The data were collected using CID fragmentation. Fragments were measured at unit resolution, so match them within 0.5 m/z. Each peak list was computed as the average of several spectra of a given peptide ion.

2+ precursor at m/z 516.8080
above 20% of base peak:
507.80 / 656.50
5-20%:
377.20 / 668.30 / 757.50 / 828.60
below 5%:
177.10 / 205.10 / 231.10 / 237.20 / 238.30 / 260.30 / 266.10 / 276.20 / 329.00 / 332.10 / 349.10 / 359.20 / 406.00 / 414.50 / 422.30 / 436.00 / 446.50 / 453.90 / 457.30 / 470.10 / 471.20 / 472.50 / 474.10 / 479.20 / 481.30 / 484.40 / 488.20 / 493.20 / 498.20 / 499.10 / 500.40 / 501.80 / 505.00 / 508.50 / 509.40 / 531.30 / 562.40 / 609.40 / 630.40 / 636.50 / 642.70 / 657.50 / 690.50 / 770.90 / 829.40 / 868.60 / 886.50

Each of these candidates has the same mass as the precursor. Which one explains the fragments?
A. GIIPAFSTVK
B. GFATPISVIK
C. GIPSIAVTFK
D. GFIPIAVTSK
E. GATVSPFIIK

(B)

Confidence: very high
Fragment annotation:
656.50 → y6
757.50 → y7
828.60 → y8
205.10 → b2
276.20 → b3
377.20 → b4
886.50 → b9
177.10 → a2
507.80 → parent-H2O²⁺
657.50 → y6 M+1
829.40 → y8 M+1